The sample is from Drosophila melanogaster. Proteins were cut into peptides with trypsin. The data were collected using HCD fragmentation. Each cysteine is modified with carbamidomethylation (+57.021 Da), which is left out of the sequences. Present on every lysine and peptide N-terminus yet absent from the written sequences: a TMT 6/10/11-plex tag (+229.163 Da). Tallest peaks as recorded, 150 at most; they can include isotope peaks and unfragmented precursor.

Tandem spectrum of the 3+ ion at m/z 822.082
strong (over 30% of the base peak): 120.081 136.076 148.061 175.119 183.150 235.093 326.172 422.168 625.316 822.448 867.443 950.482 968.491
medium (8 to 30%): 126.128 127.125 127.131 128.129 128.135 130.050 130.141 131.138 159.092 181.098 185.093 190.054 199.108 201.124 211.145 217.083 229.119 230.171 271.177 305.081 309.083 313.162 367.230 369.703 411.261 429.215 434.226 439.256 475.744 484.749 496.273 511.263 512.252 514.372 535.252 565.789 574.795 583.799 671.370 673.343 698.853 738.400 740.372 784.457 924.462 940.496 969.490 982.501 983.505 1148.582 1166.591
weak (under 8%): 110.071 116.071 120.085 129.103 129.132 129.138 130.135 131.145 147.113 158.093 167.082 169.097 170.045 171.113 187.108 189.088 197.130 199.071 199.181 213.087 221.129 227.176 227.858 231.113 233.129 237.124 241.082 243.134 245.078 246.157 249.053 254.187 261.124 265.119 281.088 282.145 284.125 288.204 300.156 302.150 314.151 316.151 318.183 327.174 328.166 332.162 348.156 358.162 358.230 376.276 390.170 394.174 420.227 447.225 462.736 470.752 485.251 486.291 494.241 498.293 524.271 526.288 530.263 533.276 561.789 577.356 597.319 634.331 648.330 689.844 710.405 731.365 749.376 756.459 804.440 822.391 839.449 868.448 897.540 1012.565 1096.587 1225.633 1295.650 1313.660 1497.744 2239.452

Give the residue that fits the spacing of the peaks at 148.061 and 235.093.
Subtraction gives 87.032, which matches the residue mass of serine (S) (87.032).

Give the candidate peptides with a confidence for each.
HEELETPTFTTYIPIDISE
How sure: confident, 99%
Lower-ranked matches: n/a

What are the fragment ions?
* 148.061 = y1
* 235.093 = y2
* 673.343 = y6
* 367.230 = b1
* 496.273 = b2
* 625.316 = b3
* 313.162 = b3++
* 738.400 = b4
* 369.703 = b4++
* 867.443 = b5
* 434.226 = b5++
* 968.491 = b6
* 484.749 = b6++
* 533.276 = b7++
* 1166.591 = b8
* 583.799 = b8++
* 1313.660 = b9
* 130.050 = y1-H2O
* 217.083 = y2-H2O
* 950.482 = b6-H2O
* 475.744 = b6-H2O++
* 524.271 = b7-H2O++
* 1148.582 = b8-H2O
* 574.795 = b8-H2O++
* 1295.650 = b9-H2O
* 648.330 = b9-H2O++
* 698.853 = b10-H2O++
* 1497.744 = b11-H2O
* 749.376 = b11-H2O++
* 597.319 = a3
* 710.405 = a4
* 839.449 = a5
* 940.496 = a6
* 171.113 = int(TP-CO)
* 181.098 = int(TP-H2O)
* 183.150 = int(IP-CO)
* 199.108 = int(TP)
* 201.124 = int(IS)
* 211.145 = int(IP)
* 229.119 = int(ID)
* 237.124 = int(TY-CO)
* 243.134 = int(EL)
* 265.119 = int(TY)
* 282.145 = int(TPT-H2O)
* 300.156 = int(TPT)
* 316.151 = int(DIS)
* 326.172 = int(PID)
* 439.256 = int(IPID)
* 447.225 = int(TPTF)
* 526.288 = int(PIDIS)
* 110.071 = imm. H
* 120.081 = imm. F
* 136.076 = imm. Y
* 230.171 = tag ion
* 126.128 = tag reporter
* 127.125 = tag reporter
* 127.131 = tag reporter
* 128.129 = tag reporter
* 128.135 = tag reporter
* 129.132 = tag reporter
* 129.138 = tag reporter
* 130.135 = tag reporter
* 130.141 = tag reporter
* 131.138 = tag reporter
* 131.145 = tag reporter
* 327.174 = int(PID) isotope
* 485.251 = b6++ isotope
* 868.448 = b5 isotope
* 969.490 = b6 isotope

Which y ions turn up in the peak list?
y1, y2 and y6.

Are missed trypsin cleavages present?
No missed cleavages.

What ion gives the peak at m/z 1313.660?
That peak, m/z 1313.660, is b9: the first 9 residues (HEELETPTF), charge 1+.